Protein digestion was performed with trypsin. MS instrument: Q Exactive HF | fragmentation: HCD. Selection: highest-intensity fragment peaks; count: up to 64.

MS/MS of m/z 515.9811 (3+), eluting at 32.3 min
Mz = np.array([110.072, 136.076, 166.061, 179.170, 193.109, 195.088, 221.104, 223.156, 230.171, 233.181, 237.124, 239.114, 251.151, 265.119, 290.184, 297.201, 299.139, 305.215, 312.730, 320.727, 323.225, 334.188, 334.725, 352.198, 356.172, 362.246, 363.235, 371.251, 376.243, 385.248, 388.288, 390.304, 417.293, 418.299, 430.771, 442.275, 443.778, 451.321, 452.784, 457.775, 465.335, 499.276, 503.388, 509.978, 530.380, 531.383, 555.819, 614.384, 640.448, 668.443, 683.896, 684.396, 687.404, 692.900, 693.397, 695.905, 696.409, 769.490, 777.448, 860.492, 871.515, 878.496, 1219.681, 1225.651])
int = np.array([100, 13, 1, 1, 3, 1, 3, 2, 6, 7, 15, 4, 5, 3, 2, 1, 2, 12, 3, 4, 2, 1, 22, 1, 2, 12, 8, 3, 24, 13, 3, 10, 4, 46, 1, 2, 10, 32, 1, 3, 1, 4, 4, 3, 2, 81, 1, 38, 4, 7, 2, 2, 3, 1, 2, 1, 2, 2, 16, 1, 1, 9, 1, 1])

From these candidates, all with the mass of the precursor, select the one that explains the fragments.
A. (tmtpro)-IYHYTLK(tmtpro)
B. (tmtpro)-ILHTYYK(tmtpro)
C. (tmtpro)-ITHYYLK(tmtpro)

(B)
Count the b and y ions that match: 2 for A, 10 for B and 2 for C.

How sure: confident, 99%
Ions assigned: 451.321 y1, 614.384 y2, 777.448 y3, 878.496 y4, 418.299 b1, 531.383 b2, 668.443 b3, 334.725 b3++, 769.490 b4, 385.248 b4++, 860.492 y4-H2O, 499.276 y5-H2O++, 555.819 y6-H2O++, 376.243 b4-H2O++, 457.775 b5-H2O++, 390.304 a1, 503.388 a2, 640.448 a3, 509.978 parent-H2O+++, 221.104 int HT-H2O, 223.156 int LH-CO, 237.124 int TY-CO, 239.114 int HT, 251.151 int LH, 265.119 int TY, 334.188 int LHT-H2O, 352.198 int LHT, 110.072 imm H, 136.076 imm Y, 305.215 cleaved tag